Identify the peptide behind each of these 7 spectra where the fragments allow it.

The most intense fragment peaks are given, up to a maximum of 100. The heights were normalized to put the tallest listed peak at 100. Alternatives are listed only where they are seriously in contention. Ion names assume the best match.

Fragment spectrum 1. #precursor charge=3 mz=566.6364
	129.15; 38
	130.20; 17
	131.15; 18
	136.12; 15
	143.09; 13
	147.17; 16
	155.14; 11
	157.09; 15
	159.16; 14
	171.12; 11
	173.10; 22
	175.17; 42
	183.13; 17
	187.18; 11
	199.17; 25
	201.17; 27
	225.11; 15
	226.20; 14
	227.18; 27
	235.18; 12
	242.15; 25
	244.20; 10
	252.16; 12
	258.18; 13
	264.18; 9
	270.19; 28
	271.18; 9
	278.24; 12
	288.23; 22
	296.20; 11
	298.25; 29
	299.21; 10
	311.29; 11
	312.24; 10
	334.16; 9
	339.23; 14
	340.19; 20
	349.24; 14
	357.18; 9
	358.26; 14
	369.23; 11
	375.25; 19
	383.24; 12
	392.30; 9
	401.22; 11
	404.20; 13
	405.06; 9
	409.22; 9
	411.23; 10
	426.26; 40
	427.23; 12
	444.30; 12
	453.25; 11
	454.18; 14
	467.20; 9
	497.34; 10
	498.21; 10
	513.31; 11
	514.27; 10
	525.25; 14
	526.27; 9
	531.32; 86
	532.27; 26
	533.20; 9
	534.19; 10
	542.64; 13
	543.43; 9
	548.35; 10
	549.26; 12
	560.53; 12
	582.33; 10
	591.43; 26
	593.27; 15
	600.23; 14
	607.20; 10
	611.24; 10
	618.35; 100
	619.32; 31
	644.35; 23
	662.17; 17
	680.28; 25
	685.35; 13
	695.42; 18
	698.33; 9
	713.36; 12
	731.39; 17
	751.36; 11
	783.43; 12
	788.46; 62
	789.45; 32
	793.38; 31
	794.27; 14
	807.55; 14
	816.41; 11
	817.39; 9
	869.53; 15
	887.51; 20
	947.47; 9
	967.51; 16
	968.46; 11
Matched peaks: 175.17 is y1, 288.23 is y2, 375.25 is y3, 531.32 is y5, 618.35 is y6, 731.39 is y7, 788.46 is y8, 887.51 is y9, 444.30 is y9²⁺, 644.35 is y13²⁺, 244.20 is b2, 411.23 is b3, 611.24 is b5, 698.33 is b6, 967.51 is b9, 270.19 is y2-H2O, 358.26 is y3-NH3, 426.26 is b4-H3PO4, 593.27 is b5-H2O, 680.28 is b6-H2O, 793.38 is b7-H2O, 157.09 is y1-H2O or b3-H3PO4²⁺, 357.18 is y3-H2O or b7-H3PO4²⁺, 513.31 is b5-H3PO4 or y5-H2O, 869.53 is b9-H3PO4 or y9-H2O, 427.23 is b4-H3PO4 M+1, 532.27 is y5 M+1, 619.32 is y6 M+1, 789.45 is y8 M+1, 794.27 is b7-H2O M+1, 968.46 is b9 M+1
Possible peptides:
#1 SRS[+79.9663]LSSIVGLSGVSLR [0.85]
#2 SRSLS[+79.9663]SIVGLSGVSLR [0.10]

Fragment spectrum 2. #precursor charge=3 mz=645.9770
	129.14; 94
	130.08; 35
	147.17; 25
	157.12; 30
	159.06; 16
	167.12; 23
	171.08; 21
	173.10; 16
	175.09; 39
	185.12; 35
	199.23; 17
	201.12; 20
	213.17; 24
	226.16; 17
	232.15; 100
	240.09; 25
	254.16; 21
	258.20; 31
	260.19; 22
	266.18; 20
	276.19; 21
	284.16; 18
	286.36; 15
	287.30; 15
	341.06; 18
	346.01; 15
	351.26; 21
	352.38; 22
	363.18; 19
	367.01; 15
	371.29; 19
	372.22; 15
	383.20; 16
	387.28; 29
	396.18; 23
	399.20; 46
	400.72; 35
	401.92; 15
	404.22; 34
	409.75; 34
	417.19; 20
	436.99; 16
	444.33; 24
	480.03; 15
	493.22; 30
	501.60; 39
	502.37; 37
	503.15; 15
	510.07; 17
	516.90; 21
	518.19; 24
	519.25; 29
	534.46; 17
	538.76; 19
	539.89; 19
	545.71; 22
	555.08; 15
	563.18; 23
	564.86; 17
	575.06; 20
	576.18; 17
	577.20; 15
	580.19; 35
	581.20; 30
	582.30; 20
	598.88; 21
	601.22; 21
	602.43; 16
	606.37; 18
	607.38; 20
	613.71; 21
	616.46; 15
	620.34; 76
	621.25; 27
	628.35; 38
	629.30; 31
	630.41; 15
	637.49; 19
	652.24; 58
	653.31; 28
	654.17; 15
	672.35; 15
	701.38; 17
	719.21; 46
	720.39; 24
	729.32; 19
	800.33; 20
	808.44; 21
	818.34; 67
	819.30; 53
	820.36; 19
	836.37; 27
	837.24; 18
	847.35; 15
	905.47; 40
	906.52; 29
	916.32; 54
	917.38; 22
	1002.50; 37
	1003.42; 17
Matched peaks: 147.17 is y1, 276.19 is y2, 404.22 is y3, 620.34 is y5, 818.34 is y7, 409.75 is y7²⁺, 905.47 is y8, 1002.50 is y9, 501.60 is y9²⁺, 129.14 is b2, 399.20 is b5, 701.38 is y6-H2O, 628.35 is y12-H3PO4²⁺, 652.24 is b8-H3PO4, 836.37 is b10-H3PO4, 847.35 is b9 or y15²⁺, 621.25 is y5 M+1, 837.24 is b10-H3PO4 M+1, 906.52 is y8 M+1, 1003.42 is y9 M+1
Possible peptides:
#1 AGGGRPSS[+79.9663]PSPSVVSEKEK [0.60]
#2 AGGGRPS[+79.9663]SPSPSVVSEKEK [0.20]
#3 AGGGRPSSPS[+79.9663]PSVVSEKEK [0.15]

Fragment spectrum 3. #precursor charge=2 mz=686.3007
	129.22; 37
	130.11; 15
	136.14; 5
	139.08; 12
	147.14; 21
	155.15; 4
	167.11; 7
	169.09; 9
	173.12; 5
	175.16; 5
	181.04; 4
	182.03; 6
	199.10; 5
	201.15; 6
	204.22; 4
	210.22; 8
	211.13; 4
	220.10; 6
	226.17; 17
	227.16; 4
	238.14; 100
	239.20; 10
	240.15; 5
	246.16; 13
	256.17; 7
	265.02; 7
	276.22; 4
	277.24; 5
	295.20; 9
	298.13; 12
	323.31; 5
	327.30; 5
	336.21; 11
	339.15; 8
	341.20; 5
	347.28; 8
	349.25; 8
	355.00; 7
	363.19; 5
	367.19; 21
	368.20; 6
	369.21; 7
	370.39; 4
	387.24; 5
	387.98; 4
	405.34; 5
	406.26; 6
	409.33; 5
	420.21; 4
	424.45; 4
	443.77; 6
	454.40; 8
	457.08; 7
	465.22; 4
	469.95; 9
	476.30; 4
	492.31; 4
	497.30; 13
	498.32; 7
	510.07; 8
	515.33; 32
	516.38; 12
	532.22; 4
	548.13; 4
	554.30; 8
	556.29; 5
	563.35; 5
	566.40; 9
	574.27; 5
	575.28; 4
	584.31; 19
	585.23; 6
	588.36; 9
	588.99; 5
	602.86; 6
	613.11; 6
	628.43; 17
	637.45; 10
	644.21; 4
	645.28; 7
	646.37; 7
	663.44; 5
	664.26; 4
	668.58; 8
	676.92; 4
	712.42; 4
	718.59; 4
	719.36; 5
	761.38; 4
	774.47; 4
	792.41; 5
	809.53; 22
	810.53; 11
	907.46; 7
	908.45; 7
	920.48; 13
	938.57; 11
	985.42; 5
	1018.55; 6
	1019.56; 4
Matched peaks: 147.14 is y1, 246.16 is y2, 347.28 is y3, 515.33 is y5, 907.46 is y8, 454.40 is y8²⁺, 265.02 is b2, 336.21 is b3, 465.22 is b4, 129.22 is y1-H2O, 497.30 is y5-H2O, 584.31 is y6-H3PO4, 712.42 is y7-H3PO4, 792.41 is y7-H2O, 809.53 is y8-H3PO4, 938.57 is y9-H3PO4, 1018.55 is y9-H2O, 469.95 is y9-H3PO4²⁺, 167.11 is b2-H3PO4, 238.14 is b3-H3PO4, 367.19 is b4-H3PO4, 637.45 is precursor-H3PO4²⁺, 368.20 is b4-H3PO4 M+1, 516.38 is y5 M+1, 585.23 is y6-H3PO4 M+1
Possible peptides:
#1 S[+79.9663]PAEPKS[+79.9663]PATVK [0.99]

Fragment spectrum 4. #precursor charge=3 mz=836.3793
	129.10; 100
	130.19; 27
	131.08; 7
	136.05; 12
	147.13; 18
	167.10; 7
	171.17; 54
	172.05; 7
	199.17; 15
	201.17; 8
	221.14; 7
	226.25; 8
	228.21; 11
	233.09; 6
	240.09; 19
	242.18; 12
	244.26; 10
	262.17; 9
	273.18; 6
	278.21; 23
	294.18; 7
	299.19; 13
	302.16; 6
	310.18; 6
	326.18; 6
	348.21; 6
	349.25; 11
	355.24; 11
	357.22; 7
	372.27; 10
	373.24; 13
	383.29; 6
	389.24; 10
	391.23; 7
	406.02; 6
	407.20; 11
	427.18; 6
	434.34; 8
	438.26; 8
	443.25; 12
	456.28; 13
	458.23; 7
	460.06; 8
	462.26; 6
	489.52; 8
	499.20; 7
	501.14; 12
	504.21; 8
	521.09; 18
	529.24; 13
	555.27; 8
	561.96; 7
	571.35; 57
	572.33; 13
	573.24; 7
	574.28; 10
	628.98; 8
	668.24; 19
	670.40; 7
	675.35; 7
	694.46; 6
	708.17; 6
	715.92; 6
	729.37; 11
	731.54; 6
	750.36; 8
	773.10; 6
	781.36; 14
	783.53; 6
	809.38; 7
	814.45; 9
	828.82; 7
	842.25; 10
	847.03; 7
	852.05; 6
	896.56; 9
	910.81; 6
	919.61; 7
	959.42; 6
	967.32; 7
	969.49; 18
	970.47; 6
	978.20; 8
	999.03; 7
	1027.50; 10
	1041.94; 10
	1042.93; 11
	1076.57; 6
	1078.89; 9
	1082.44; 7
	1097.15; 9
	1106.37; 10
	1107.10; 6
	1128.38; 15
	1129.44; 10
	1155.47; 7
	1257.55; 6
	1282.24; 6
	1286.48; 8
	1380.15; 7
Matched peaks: 147.13 is y1, 278.21 is y2, 407.20 is y3, 521.09 is y4, 668.24 is y5, 781.36 is y6, 391.23 is y6²⁺, 896.56 is y7, 1027.50 is y8, 1128.38 is y9, 628.98 is y10²⁺, 199.17 is b2, 456.28 is b4, 571.35 is b5, 129.10 is y1-H2O, 389.24 is y3-H2O, 504.21 is y4-NH3, 310.18 is b3-NH3, 438.26 is b4-H2O, 171.17 is a2, 299.19 is a3, 1041.94 is y18-H3PO4²⁺ or b18-H2O²⁺, 572.33 is b5 M+1, 1129.44 is y9 M+1
Possible peptides:
#1 VVKEDGVMS[+79.9663]PEKTMDIFNEMK [0.98]

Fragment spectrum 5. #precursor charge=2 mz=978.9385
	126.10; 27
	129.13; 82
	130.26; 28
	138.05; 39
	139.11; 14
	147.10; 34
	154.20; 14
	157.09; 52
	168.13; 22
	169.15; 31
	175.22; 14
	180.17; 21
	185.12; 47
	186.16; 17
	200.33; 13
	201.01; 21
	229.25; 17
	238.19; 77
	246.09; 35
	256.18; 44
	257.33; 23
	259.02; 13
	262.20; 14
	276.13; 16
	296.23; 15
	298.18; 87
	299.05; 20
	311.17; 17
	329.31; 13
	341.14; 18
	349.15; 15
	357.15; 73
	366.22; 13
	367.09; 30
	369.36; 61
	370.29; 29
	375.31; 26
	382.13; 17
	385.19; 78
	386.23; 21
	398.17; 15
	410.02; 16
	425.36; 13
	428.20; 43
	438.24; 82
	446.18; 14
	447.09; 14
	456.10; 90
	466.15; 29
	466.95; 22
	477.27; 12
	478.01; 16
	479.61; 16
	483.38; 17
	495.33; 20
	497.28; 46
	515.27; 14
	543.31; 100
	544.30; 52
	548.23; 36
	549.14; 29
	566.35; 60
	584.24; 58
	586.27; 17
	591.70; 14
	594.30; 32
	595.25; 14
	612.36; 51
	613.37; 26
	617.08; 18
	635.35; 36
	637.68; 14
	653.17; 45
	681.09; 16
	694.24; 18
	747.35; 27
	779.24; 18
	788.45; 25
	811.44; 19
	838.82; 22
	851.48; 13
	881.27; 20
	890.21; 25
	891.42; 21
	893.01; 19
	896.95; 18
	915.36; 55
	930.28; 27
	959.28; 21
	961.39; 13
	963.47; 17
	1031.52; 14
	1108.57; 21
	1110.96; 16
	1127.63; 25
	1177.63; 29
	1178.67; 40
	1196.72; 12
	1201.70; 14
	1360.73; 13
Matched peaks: 147.10 is y1, 246.09 is y2, 375.31 is y3, 446.18 is y4, 543.31 is y5, 851.48 is y15²⁺, 185.12 is b2, 256.18 is b3, 385.19 is b4, 456.10 is b5, 584.24 is b6, 129.13 is y1-H2O, 612.36 is y6-H3PO4, 811.44 is y8-H3PO4, 1108.57 is y11-H3PO4, 238.19 is b3-H2O, 367.09 is b4-H2O, 438.24 is b5-H2O, 566.35 is b6-H2O, 653.17 is b7-H3PO4, 157.09 is a2, 428.20 is a5 or y4-H2O, 386.23 is b4 M+1, 613.37 is y6-H3PO4 M+1
Possible peptides:
#1 SPAEAKS[+79.9663]PAEAKS[+79.9663]PAEVK [0.99]

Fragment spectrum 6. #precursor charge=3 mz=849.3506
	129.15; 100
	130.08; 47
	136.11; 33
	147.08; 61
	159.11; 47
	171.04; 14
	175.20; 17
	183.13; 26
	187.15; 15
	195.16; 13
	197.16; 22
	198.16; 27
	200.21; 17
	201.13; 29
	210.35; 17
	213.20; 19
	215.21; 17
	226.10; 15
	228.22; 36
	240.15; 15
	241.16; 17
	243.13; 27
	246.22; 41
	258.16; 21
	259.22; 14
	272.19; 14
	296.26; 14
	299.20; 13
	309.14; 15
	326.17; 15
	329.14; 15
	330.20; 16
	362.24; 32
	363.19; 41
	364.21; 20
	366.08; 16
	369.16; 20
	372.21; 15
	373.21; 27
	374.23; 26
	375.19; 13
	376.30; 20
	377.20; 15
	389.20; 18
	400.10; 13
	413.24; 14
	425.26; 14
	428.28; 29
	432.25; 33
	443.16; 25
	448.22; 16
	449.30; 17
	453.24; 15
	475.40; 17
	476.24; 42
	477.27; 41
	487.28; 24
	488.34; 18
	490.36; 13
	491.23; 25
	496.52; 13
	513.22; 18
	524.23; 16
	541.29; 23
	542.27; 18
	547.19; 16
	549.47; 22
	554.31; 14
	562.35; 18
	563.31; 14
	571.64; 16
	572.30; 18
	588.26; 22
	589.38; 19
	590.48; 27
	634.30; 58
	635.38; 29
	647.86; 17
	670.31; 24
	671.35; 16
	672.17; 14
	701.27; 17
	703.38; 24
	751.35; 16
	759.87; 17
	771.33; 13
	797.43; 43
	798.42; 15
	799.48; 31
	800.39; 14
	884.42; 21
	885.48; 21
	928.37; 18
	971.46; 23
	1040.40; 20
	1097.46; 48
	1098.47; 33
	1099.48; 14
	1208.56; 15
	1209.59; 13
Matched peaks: 147.08 is y1, 246.22 is y2, 432.25 is y3, 547.19 is y4, 634.30 is y5, 797.43 is y6, 884.42 is y7, 971.46 is y8, 228.22 is b2, 299.20 is b3, 428.28 is b4, 541.29 is b5, 670.31 is b6, 799.48 is b7, 129.15 is y1-H2O, 549.47 is y10-H3PO4²⁺, 200.21 is a2, 136.11 is immonium Y, 159.11 is immonium W, 635.38 is y5 M+1, 798.42 is y6 M+1, 800.39 is b7 M+1
Possible peptides:
#1 KVAELEEEQS[+79.9663]QGS[+79.9663]SSYSDWVK [0.80]
#2 KVAELEEEQS[+79.9663]QGSS[+79.9663]SYSDWVK [0.15]

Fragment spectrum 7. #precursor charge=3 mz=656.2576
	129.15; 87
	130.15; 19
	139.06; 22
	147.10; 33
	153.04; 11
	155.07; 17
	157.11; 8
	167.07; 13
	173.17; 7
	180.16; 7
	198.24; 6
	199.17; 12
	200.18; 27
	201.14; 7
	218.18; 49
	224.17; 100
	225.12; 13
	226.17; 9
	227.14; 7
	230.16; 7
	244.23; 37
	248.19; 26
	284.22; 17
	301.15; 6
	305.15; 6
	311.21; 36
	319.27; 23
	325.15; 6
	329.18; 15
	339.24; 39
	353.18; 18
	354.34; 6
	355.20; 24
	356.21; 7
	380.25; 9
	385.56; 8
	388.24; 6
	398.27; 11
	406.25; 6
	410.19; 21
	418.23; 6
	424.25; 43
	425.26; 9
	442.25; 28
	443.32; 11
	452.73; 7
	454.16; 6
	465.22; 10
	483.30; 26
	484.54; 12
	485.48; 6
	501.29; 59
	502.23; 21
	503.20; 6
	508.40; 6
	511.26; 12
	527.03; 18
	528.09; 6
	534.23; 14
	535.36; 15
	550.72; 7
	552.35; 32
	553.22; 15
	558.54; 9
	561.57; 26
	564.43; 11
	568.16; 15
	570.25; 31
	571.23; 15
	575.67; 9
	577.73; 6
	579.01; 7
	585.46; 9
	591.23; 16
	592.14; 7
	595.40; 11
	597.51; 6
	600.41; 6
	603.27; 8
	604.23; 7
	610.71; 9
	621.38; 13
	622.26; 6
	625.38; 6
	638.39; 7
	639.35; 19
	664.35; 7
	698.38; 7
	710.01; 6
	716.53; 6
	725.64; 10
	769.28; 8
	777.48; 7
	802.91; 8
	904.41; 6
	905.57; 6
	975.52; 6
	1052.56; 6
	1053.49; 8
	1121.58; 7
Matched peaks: 147.10 is y1, 218.18 is y2, 501.29 is y5, 1053.49 is y10, 575.67 is y11²⁺, 550.72 is b10²⁺, 129.15 is y1-H2O, 200.18 is y2-H2O, 329.18 is y3-H2O, 483.30 is y5-H2O, 570.25 is y6-H3PO4, 698.38 is y7-H3PO4, 1052.56 is y11-H3PO4, 710.01 is y14-H3PO4²⁺, 167.07 is b2-H3PO4, 224.17 is b3-H3PO4, 353.18 is b4-H3PO4, 424.25 is b5-H3PO4, 552.35 is b6-H3PO4, 527.03 is y11-H3PO4²⁺ or y10²⁺, 354.34 is b4-H3PO4 M+1, 425.26 is b5-H3PO4 M+1, 502.23 is y5 M+1, 553.22 is b6-H3PO4 M+1, 571.23 is y6-H3PO4 M+1
Possible peptides:
#1 S[+79.9663]PGEAKS[+79.9663]PGEAKS[+79.9663]PGEAK [0.99]

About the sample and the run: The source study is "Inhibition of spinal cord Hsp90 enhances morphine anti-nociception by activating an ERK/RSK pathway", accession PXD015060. Sample organism: Mus musculus. Run on Orbitrap Fusion Lumos. Fragments were measured at unit resolution, so match them within 0.5 m/z.